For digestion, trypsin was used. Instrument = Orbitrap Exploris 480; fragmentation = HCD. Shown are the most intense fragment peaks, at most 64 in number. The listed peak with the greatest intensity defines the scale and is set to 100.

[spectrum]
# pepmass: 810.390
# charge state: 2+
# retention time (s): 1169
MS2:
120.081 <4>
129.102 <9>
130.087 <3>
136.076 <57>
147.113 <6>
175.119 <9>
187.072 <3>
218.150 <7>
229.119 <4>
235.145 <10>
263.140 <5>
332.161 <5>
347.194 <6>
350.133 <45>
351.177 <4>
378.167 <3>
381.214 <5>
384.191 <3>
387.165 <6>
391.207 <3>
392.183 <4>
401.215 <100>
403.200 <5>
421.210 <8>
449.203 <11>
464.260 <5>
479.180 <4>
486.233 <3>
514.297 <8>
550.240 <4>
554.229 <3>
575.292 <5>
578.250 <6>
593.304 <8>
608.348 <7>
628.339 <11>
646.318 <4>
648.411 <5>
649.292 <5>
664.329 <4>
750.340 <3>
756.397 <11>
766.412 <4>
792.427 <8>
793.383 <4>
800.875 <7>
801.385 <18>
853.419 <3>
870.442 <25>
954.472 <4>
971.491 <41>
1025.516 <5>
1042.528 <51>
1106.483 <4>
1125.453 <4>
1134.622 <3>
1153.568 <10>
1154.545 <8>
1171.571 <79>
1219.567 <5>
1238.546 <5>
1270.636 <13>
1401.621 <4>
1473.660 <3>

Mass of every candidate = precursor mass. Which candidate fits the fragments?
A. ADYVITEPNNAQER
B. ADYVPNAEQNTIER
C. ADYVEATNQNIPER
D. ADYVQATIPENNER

The answer is C.

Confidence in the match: very high
Annotation: 401.215 is y3, 1171.571 is y10, 136.076 is imm(Y), 1042.528 is y9, 350.133 is b3, 971.491 is y8, 870.442 is y7, 801.385 is precursor-H2O++, 1270.636 is y11, 628.339 is y5, 449.203 is b4, 756.397 is y6, 235.145 is internal-YV-CO, 1153.568 is y10-H2O, 175.119 is y1, 421.210 is a4, 1154.545 is y10-NH3, 514.297 is y4, 578.250 is b5, 649.292 is b6, 263.140 is internal-YV, 1025.516 is y9-NH3, 1219.567 is b11, 229.119 is internal-VE, 954.472 is y8-NH3, 392.183 is internal-YVE, 1106.483 is b10, 384.191 is y3-NH3, 853.419 is y7-NH3, 750.340 is b7, 378.167 is internal-DYV, 187.072 is b2